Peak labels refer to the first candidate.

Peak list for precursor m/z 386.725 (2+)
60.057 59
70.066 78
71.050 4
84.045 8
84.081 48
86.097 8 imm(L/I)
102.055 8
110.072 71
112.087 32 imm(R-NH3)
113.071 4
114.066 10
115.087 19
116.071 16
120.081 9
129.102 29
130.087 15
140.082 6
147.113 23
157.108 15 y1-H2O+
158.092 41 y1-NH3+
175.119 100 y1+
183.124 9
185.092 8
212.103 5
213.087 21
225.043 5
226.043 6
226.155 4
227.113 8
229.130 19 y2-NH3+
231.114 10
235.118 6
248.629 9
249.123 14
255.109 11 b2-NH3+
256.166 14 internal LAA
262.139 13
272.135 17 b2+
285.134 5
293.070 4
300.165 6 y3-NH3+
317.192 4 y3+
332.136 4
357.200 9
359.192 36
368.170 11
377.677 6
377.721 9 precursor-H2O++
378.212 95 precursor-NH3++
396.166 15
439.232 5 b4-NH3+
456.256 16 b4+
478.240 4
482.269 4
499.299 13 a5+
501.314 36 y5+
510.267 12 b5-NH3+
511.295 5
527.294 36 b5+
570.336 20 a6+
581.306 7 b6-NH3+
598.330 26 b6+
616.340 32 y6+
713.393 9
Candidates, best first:
#1 RDLAAAR 99%
Molecular formula: C31H57N13O10 | Calculated monoisotopic mass: 771.4351 Da | Neutral mass: 771.435 Da | Stretches of unproven order: L3-A4

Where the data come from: Sample species: Homo sapiens. Recorded for this sample: strain: HEK293T; material: cells (anti-FLAG immunoprecipitate); time: 48 h after transfection; extract: glycine eluate, trypsin digest. Digested with trypsin. Acquisition details: instrument Q Exactive, fragmentation HCD.